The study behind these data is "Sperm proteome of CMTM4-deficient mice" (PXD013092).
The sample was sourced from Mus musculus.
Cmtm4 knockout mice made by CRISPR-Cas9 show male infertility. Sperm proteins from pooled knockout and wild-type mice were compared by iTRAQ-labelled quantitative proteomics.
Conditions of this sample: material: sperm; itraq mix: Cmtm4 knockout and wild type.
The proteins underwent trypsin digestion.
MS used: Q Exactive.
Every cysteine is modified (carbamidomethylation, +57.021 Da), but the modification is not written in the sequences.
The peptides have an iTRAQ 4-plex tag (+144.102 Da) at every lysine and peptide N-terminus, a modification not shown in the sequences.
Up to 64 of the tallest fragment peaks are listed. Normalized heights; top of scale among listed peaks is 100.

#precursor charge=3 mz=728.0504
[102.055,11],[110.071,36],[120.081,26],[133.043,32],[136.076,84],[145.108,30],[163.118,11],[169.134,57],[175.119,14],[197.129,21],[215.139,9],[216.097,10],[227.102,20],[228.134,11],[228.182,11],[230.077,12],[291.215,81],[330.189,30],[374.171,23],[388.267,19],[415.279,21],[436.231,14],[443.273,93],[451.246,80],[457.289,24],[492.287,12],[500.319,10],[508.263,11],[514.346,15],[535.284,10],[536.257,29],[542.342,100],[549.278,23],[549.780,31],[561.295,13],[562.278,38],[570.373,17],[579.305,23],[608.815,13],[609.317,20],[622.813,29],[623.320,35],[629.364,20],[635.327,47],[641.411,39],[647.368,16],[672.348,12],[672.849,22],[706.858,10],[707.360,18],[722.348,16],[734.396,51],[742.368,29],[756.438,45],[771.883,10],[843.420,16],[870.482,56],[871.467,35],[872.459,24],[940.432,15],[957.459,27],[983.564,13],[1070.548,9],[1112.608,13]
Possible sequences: {"GQLVVDNLEINTYQCK": 0.99}
Monoisotopic mass: 2181.1343 Da | Mass error: -2.3 ppm | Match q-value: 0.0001 | Protein match: Glyceraldehyde-3-phosphate dehydrogenase, testis-specific (Gapdhs, Q64467) | Organism: Mus musculus | Measured neutral mass: 2181.129 Da | Peptide ends: one end was not made by the enzyme | Stretches of unproven order: G1-Q2
Peak identities:
[102.055,11] "imm(E)",[110.071,36] "?",[120.081,26] "?",[133.043,32] "imm(C(cam))",[136.076,84] "imm(Y)",[145.108,30] "whole tag",[163.118,11] "?",[169.134,57] "?",[175.119,14] "?",[197.129,21] "?",[215.139,9] "?",[216.097,10] "int NT",[227.102,20] "?",[228.134,11] "int NL",[228.182,11] "?",[230.077,12] "int DN",[291.215,81] "y1",[330.189,30] "b2",[374.171,23] "?",[388.267,19] "?",[415.279,21] "a3",[436.231,14] "?",[443.273,93] "b3",[451.246,80] "y2",[457.289,24] "?",[492.287,12] "?",[500.319,10] "?",[508.263,11] "?",[514.346,15] "a4",[535.284,10] "?",[536.257,29] "?",[542.342,100] "b4",[549.278,23] "?",[549.780,31] "?",[561.295,13] "y3-H2O",[562.278,38] "y3-NH3",[570.373,17] "?",[579.305,23] "y3",[608.815,13] "?",[609.317,20] "?",[622.813,29] "?",[623.320,35] "?",[629.364,20] "?",[635.327,47] "?",[641.411,39] "b5",[647.368,16] "?",[672.348,12] "?",[672.849,22] "?",[706.858,10] "?",[707.360,18] "?",[722.348,16] "?",[734.396,51] "?",[742.368,29] "y4",[756.438,45] "b6",[771.883,10] "?",[843.420,16] "y5",[870.482,56] "b7",[871.467,35] "?",[872.459,24] "?",[940.432,15] "y6-NH3",[957.459,27] "y6",[983.564,13] "b8",[1070.548,9] "y7",[1112.608,13] "b9"